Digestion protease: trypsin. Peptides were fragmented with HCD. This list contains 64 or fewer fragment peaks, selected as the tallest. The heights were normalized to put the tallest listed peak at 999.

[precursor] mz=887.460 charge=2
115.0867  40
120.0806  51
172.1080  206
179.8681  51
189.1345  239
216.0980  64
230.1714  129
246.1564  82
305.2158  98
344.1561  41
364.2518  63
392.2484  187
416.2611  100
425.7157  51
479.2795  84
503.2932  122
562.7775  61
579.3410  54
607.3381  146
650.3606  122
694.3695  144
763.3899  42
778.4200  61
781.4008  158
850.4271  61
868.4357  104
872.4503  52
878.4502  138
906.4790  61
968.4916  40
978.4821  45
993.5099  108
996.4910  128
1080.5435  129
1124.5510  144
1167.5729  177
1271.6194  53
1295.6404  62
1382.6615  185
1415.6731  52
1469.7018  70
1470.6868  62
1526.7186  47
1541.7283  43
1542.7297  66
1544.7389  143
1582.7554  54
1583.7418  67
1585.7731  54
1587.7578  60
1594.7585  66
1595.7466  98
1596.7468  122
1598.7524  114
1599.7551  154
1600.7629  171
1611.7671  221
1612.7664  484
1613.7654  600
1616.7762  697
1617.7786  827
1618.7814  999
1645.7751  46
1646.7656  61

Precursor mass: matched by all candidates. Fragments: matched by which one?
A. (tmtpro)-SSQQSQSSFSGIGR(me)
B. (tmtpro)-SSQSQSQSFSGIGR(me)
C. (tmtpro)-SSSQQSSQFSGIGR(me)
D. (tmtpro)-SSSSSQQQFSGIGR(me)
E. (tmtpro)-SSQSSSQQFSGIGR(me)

(tmtpro)-SSQSSSQQFSGIGR(me), listed as E. Matched b and y ions by option: 15 for A, 17 for B, 17 for C, 17 for D and 23 for E.

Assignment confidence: 90%
Peak assignments: 189.13 is y1, 246.16 is y2, 416.26 is y4, 503.29 is y5, 650.36 is y6, 778.42 is y7, 906.48 is y8, 993.51 is y9, 1080.54 is y10, 1167.57 is y11, 1295.64 is y12, 1382.66 is y13, 392.25 is b1, 479.28 is b2, 607.34 is b3, 694.37 is b4, 781.40 is b5, 868.44 is b6, 996.49 is b7, 1124.55 is b8, 1271.62 is b9, 1415.67 is b11, 1585.77 is b13, 172.11 is y1-NH3, 763.39 is b5-H2O, 850.43 is b6-H2O, 978.48 is b7-H2O, 364.25 is a1, 579.34 is a3, 968.49 is a7, 878.45 is precursor-H2O^2+, 344.16 is int SQQ, 120.08 is immonium F, 305.22 is intact tag